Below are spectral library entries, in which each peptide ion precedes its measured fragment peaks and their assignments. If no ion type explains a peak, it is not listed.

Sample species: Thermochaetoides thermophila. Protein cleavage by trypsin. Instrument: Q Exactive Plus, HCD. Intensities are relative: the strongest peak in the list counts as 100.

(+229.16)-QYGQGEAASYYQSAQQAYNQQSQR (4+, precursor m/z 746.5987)
102.055 | 6.84 = imm(E)
136.076 | 100.00 = imm(Y)
159.077 | 8.45 = internal-AS
175.119 | 13.22 = y(1)
187.072 | 22.95 = internal-GE
198.088 | 6.95 = internal-QS-H2O
200.103 | 6.88 = internal-AQ
216.098 | 7.04 = internal-QS
223.108 | 9.83 = internal-SY-CO
230.170 | 14.78 = whole tag
240.098 | 9.12 = internal-GEA-H2O
251.103 | 7.43 = internal-SY
257.125 | 6.99 = internal-QQ
258.109 | 8.83 = internal-GEA
287.135 | 7.20 = internal-QSA
292.129 | 17.05 = internal-YQ
303.178 | 6.27 = y(2)
358.229 | 26.17 = b(1)
390.210 | 22.02 = y(3)
518.268 | 22.92 = y(4)
521.293 | 29.44 = b(2)
578.314 | 33.03 = b(3)
629.304 | 6.59 = y(5)-NH3
646.328 | 22.52 = y(5)
678.380 | 8.74 = a(4)
706.374 | 59.62 = b(4)
743.346 | 8.70 = y(6)-NH3
760.372 | 51.86 = y(6)
763.395 | 48.56 = b(5)
864.446 | 8.72 = a(6)
875.412 | 6.54 = b(6)-NH3
892.438 | 64.94 = b(6)
906.408 | 8.72 = y(7)-NH3
923.435 | 58.84 = y(7)
963.475 | 29.05 = b(7)
977.446 | 5.91 = y(8)-NH3
994.473 | 46.63 = y(8)
1034.513 | 15.00 = b(8)
1103.534 | 20.04 = b(9)-H2O
1105.511 | 11.50 = y(9)-NH3
1121.545 | 13.02 = b(9)
1122.533 | 33.11 = y(9)
1233.564 | 6.54 = y(10)-NH3
1250.590 | 15.22 = y(10)
1321.629 | 7.97 = y(11)
1408.661 | 9.79 = y(12)
P(correct): 0.99

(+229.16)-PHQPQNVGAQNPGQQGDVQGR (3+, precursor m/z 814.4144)
175.119 | 6.18 = y(1)
226.119 | 7.41 = internal-QP
230.170 | 8.78 = whole tag
232.141 | 7.97 = y(2)
243.108 | 4.46 = internal-QN
283.140 | 8.25 = internal-PGQ
296.674 | 10.56 = b(3)^2
340.161 | 17.07 = internal-PQN
360.199 | 7.86 = y(3)
409.229 | 20.01 = b(5)^2
435.215 | 3.80 = y(8)-H2O^2
436.287 | 7.98 = a(2)
457.740 | 6.28 = b(6)-NH3^2
459.267 | 22.91 = y(4)
464.282 | 27.29 = b(2)
466.251 | 47.95 = b(6)^2
512.743 | 8.58 = y(10)-NH3^2
515.786 | 21.68 = b(7)^2
521.257 | 23.77 = y(10)^2
535.783 | 8.78 = b(8)-NH3^2
544.296 | 27.42 = b(8)^2
564.347 | 12.82 = a(3)
579.815 | 11.12 = b(9)^2
583.246 | 4.88 = internal-PGQQGD
592.341 | 90.04 = b(3)
631.316 | 23.17 = y(6)
643.847 | 5.56 = b(10)^2
742.346 | 5.62 = y(7)-NH3
759.374 | 21.47 = y(7)
769.388 | 5.92 = b(13)-NH3^2
817.454 | 11.05 = b(5)
870.409 | 5.52 = y(8)-NH3
887.432 | 10.05 = y(8)
927.430 | 5.23 = y(9)-NH3
931.495 | 17.76 = b(6)
944.455 | 27.08 = y(9)
1002.570 | 8.13 = a(7)
1024.484 | 9.38 = y(10)-NH3
1030.563 | 13.66 = b(7)
1041.508 | 100.00 = y(10)
1087.589 | 7.58 = b(8)
1130.626 | 4.15 = a(9)
1138.529 | 4.06 = y(11)-NH3
1155.552 | 17.91 = y(11)
1158.628 | 11.34 = b(9)
1266.574 | 5.57 = y(12)-NH3
1286.682 | 6.47 = b(10)
1400.716 | 8.55 = b(11)
1411.665 | 15.17 = y(14)
P(correct): 0.99

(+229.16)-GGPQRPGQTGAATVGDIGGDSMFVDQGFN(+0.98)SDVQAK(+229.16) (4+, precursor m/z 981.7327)
120.081 | 17.47 = imm(F)
226.118 | 4.05 = internal-PQ
230.170 | 16.99 = whole tag
244.093 | 5.28 = internal-DQ
301.113 | 3.78 = internal-DQG
317.108 | 3.81 = internal-GGDS
343.161 | 4.10 = internal-VDQ
376.276 | 31.71 = y(1)
447.313 | 21.36 = y(2)
558.346 | 3.42 = y(3)-NH3
575.372 | 23.78 = y(3)
618.835 | 3.46 = b(11)^2
654.355 | 12.88 = b(12)^2
674.441 | 13.48 = y(4)
695.874 | 5.24 = b(13)-H2O^2
696.376 | 5.43 = b(13)-H2O^2+i
704.880 | 16.88 = b(13)^2
754.413 | 11.91 = b(14)^2
754.916 | 14.18 = b(14)^2+i
782.926 | 5.65 = b(15)^2
789.471 | 11.86 = y(5)
840.438 | 100.00 = b(16)^2
876.498 | 12.44 = y(6)
896.980 | 16.47 = b(17)^2
925.491 | 9.80 = b(18)^2
974.498 | 5.18 = y(7)-NH3
991.529 | 29.13 = y(7)
1011.517 | 25.98 = b(20)^2
1046.026 | 17.10 = b(21)-H2O^2
1055.031 | 21.28 = b(21)^2
1111.543 | 6.70 = b(22)-H2O^2
1120.553 | 17.44 = b(22)^2
1138.591 | 9.53 = y(8)
1194.083 | 6.12 = b(23)^2
1194.591 | 11.61 = b(23)^2+i
1195.616 | 18.13 = y(9)
1306.650 | 4.47 = y(10)-NH3
P(correct): 0.98

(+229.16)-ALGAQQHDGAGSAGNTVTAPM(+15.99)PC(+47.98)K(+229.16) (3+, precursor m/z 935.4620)
110.071 | 6.60 = imm(H)
230.170 | 17.20 = whole tag
245.095 | 6.27 = internal-PM(+15.99)
301.208 | 6.09 = b(1)
376.276 | 100.00 = y(1)
414.291 | 5.02 = b(2)
471.313 | 3.66 = b(3)
524.341 | 5.60 = b(4)-H2O
525.780 | 8.20 = b(8)^2
526.282 | 8.35 = b(8)^2+i
527.270 | 19.24 = y(2)
542.351 | 14.78 = b(4)
554.291 | 7.65 = b(9)^2
589.810 | 7.58 = b(10)^2
618.319 | 9.04 = b(11)^2
624.323 | 56.45 = y(3)
652.831 | 9.36 = b(12)-H2O^2
661.838 | 7.26 = b(12)^2
670.410 | 8.04 = b(5)
688.348 | 8.95 = b(13)-H2O^2
697.355 | 8.69 = b(13)^2
725.868 | 7.33 = b(14)^2
773.880 | 3.04 = b(15)-H2O^2
774.385 | 4.14 = b(15)-H2O^2+i
782.888 | 19.26 = b(15)^2
798.468 | 16.04 = b(6)
804.412 | 9.76 = y(5)-CH4SO
824.408 | 20.97 = b(16)-H2O^2
833.412 | 11.66 = b(16)^2
868.411 | 7.21 = y(5)
873.944 | 5.95 = b(17)-H2O^2
874.436 | 9.12 = b(17)-NH3^2
882.944 | 3.13 = b(17)^2
883.445 | 4.69 = b(17)^2+i
924.465 | 12.35 = b(18)-H2O^2
933.470 | 4.72 = b(18)^2
959.981 | 4.92 = b(19)-H2O^2
960.480 | 7.29 = b(19)-NH3^2
1050.559 | 10.86 = b(8)
1178.614 | 3.82 = b(10)
P(correct): 0.90

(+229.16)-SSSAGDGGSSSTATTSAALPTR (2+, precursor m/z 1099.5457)
175.118 | 17.21 = y(1)
230.170 | 36.23 = whole tag
244.092 | 6.36 = internal-AGD
317.202 | 16.14 = b(1)
356.193 | 20.23 = y(3)-NH3
373.220 | 24.49 = y(3)
376.239 | 7.89 = a(2)
404.234 | 11.66 = b(2)
491.267 | 24.87 = b(3)
534.308 | 9.17 = a(4)
562.303 | 16.52 = b(4)
619.325 | 7.60 = b(5)
715.412 | 10.75 = y(7)
734.352 | 100.00 = b(6)
791.373 | 6.55 = b(7)
848.395 | 12.70 = b(8)
917.501 | 7.39 = y(9)
935.427 | 8.44 = b(9)
988.542 | 6.58 = y(10)
1089.583 | 8.20 = y(11)
1090.537 | 54.72 = parent-H2O^2
1109.491 | 7.99 = b(11)
1176.619 | 9.25 = y(12)
1210.547 | 6.50 = b(12)
1263.656 | 6.97 = y(13)
1281.578 | 7.48 = b(13)
1464.731 | 65.61 = y(16)
1636.785 | 12.73 = y(18)
P(correct): 0.99